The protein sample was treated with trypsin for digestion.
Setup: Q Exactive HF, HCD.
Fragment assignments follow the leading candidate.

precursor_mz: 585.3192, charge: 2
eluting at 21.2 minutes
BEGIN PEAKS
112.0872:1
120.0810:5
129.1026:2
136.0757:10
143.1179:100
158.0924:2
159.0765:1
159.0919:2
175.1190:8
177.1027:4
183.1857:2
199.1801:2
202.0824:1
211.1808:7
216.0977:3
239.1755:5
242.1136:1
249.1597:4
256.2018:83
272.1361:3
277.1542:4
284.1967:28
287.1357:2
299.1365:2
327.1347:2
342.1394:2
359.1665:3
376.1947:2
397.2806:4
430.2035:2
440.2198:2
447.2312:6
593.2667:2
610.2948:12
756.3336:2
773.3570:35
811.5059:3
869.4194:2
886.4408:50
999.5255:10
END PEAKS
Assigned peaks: y1 = 175.12 | y3 = 376.19 | y4 = 447.23 | y5 = 610.29 | y6 = 773.36 | y7 = 886.44 | y8 = 999.53 | b2 = 284.20 | b3 = 397.28 | y1-NH3 = 158.09 | y2-NH3 = 272.14 | y3-NH3 = 359.17 | y4-NH3 = 430.20 | y5-NH3 = 593.27 | y6-NH3 = 756.33 | y7-NH3 = 869.42 | a1 = 143.12 | a2 = 256.20 | internal AS = 159.08 | internal SN = 202.08 | internal IY-CO = 249.16 | internal IY = 277.15 | internal YY-CO = 299.14 | internal YY = 327.13 | internal IYY = 440.22 | imm(R-NH3) = 112.09 | imm(Y) = 136.08
Putative peptide: [Carbamidomethyl]-LLIYYASNR (probable, 90%)
Formula: C54H84N14O15; Calculated monoisotopic mass: 1168.6241 Da; Intensity explained: 90%; Cleavages seen: 7 of 8; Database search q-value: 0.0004; Stretches of unproven order: S7-N8